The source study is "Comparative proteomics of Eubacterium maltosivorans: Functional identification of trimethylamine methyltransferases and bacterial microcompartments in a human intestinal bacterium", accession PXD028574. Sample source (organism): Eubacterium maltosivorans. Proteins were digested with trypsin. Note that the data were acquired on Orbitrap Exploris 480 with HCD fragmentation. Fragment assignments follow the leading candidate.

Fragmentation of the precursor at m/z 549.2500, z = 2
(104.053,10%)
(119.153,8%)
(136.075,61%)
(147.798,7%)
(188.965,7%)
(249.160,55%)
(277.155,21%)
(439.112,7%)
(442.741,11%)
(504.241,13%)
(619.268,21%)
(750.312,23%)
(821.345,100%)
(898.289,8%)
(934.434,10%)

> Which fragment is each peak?
504.241 = y_4 | 619.268 = y_5 | 750.312 = y_6 | 821.345 = y_7 | 934.434 = y_8 | 277.155 = b_2 | 249.160 = a_2 | 104.053 = imm M | 136.075 = imm Y

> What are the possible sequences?
1) YLAMDEAER: very high, 99%